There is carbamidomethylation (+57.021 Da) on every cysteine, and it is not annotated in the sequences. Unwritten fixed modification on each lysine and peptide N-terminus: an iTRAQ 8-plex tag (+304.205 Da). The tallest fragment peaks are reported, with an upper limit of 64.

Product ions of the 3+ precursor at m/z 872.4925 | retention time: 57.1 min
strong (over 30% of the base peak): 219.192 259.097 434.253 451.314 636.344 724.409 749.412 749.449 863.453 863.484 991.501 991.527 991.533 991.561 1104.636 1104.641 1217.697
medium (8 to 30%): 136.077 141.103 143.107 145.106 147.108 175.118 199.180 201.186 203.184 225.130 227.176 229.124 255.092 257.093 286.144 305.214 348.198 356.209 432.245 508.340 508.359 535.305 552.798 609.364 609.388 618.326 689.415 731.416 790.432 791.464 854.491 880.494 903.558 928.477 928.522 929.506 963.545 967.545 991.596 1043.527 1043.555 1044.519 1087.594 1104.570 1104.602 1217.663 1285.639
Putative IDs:
1. ETTLNQLLIELDGFDTGK, 99%
Modifications: only the fixed ones; Molecular formula: C102[13C]14H191N27[15N]2O38; Backbone bonds with an ion: 15 of 17; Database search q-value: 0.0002; Observed mass: 2614.456 Da; Order not shown by the fragments: E10-L11, G13-F14
Identified fragments:
- 305.214: whole tag
- 434.253: b1
- 451.314: y1
- 508.340: y2
- 535.305: b2
- 609.388: y3
- 636.344: b3
- 724.409: y4
- 731.416: b4-H2O
- 749.449: b4
- 863.484: b5
- 928.522: y6
- 963.545: a6
- 991.533: b6
- 1043.527: y7
- 1087.594: b7-NH3
- 1104.636: b7
- 1217.697: b8
- 1285.639: y9

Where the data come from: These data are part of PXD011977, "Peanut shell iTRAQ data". Organism(s): Arachis hypogaea. The sample: run type: fraction series; material: shell; extract: high-pH reversed-phase peptide fraction; itraq channels: mixed treatment conditions. Digestion enzyme: trypsin. The measurements were made on TripleTOF 5600.